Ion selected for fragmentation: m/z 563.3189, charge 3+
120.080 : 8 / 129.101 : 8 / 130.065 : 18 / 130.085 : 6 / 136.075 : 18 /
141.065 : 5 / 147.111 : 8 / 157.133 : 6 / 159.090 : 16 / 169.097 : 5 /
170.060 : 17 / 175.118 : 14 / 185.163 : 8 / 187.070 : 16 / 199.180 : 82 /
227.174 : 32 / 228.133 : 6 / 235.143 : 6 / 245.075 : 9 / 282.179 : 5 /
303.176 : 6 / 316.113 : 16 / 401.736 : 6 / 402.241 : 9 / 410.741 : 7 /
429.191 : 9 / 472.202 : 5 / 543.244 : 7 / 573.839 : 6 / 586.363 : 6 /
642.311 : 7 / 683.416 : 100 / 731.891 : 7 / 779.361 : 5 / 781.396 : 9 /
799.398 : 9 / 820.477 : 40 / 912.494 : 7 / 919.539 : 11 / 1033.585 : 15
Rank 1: LLADELNVHPAIVAGR, probability 0.99
PTMs: none | Chemical formula: C75H126N22O22 | Precursor error: -4.0 ppm | Backbone bonds with an ion: 10 of 15 | Protein match: Putative transcription regulator with HTH domain (NITMOv2_4357, A0A0K2GIE3) | Taxon: Nitrospira moscoviensis
Ions assigned:
120.080 : 8 (unknown) / 129.101 : 8 (unknown) / 130.065 : 18 (unknown) / 130.085 : 6 (unknown) / 136.075 : 18 (unknown) /
141.065 : 5 (unknown) / 147.111 : 8 (unknown) / 157.133 : 6 (unknown) / 159.090 : 16 (unknown) / 169.097 : 5 (internal-PA) /
170.060 : 17 (unknown) / 175.118 : 14 (y(1)) / 185.163 : 8 (unknown) / 187.070 : 16 (internal-AD) / 199.180 : 82 (a(2)) /
227.174 : 32 (b(2)) / 228.133 : 6 (internal-LN) / 235.143 : 6 (unknown) / 245.075 : 9 (internal-DE) / 282.179 : 5 (internal-PAI) /
303.176 : 6 (y(3)) / 316.113 : 16 (internal-ADE) / 401.736 : 6 (unknown) / 402.241 : 9 (y(4)) / 410.741 : 7 (y(8)²⁺) /
429.191 : 9 (unknown) / 472.202 : 5 (internal-DELN) / 543.244 : 7 (unknown) / 573.839 : 6 (y(11)²⁺) / 586.363 : 6 (y(6)) /
642.311 : 7 (unknown) / 683.416 : 100 (y(7)) / 731.891 : 7 (unknown) / 779.361 : 5 (unknown) / 781.396 : 9 (unknown) /
799.398 : 9 (unknown) / 820.477 : 40 (y(8)) / 912.494 : 7 (unknown) / 919.539 : 11 (y(9)) / 1033.585 : 15 (y(10))

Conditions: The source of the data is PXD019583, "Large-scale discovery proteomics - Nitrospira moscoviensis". Organism of origin: Nitrospira moscoviensis. Sample conditions: run type: fraction series; strain: M-1; genome: NZ_CP011801.1; material: cells; medium: NOB mineral salts medium with nitrite; setting: membrane bioreactor, steady state; extract: soluble protein fraction, high pH reversed-phase fractionated; fraction: high pH fraction 6. Protease: trypsin. Data acquired on Q Exactive.